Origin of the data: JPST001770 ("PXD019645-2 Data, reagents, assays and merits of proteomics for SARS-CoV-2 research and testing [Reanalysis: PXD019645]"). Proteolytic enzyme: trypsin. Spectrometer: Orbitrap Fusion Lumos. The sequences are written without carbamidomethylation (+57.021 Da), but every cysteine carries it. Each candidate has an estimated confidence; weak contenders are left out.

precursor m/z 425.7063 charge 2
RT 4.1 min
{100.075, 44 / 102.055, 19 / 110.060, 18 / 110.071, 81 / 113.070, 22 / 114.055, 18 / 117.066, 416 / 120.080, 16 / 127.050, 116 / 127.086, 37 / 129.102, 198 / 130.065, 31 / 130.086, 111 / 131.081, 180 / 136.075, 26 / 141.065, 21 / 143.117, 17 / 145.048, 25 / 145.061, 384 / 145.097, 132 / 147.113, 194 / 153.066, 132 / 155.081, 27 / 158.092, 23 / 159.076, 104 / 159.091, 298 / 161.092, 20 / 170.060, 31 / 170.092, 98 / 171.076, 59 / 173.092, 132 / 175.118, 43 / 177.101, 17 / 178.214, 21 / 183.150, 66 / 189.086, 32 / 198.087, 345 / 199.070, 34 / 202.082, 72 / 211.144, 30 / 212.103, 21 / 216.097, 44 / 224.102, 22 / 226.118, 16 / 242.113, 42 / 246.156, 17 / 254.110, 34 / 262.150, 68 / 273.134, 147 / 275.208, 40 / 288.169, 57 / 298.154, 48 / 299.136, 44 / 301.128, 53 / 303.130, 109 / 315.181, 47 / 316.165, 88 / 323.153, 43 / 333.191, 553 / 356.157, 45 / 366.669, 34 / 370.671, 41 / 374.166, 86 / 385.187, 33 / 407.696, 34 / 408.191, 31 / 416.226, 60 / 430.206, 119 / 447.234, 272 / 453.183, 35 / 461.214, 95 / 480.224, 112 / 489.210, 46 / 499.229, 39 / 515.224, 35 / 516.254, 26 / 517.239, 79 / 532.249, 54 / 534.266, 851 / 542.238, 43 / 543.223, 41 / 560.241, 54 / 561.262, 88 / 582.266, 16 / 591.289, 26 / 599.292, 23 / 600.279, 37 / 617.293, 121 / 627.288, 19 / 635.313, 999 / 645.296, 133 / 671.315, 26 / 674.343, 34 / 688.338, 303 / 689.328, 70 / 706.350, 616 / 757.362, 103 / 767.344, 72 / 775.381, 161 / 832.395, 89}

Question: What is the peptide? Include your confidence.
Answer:
1) GSATSNWK, secure, 99%

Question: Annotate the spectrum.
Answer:
147.113: y1
333.191: y2
447.234: y3
534.266: y4
635.313: y5
706.350: y6
145.061: b2
216.097: b3
129.102: y1-H2O
130.086: y1-NH3
315.181: y2-H2O
316.165: y2-NH3
430.206: y3-NH3
516.254: y4-H2O
517.239: y4-NH3
688.338: y6-H2O
689.328: y6-NH3
127.050: b2-H2O
198.087: b3-H2O
299.136: b4-H2O
117.066: a2
131.081: internal SA-CO
141.065: internal SA-H2O
145.097: internal AT-CO
155.081: internal AT-H2O
159.076: internal SA
161.092: internal TS-CO
171.076: internal TS-H2O
173.092: internal AT
189.086: internal TS
202.082: internal SN
273.134: internal NW-CO
301.128: internal NW
303.130: internal TSN
374.166: internal ATSN
489.210: internal TSNW
159.091: immonium W

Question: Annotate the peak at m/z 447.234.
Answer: m/z 447.234, ion y3, the last 3 residues (NWK), charge 1+.

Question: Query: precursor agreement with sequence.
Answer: theoretical_mz=425.7063; error=0.0 ppm.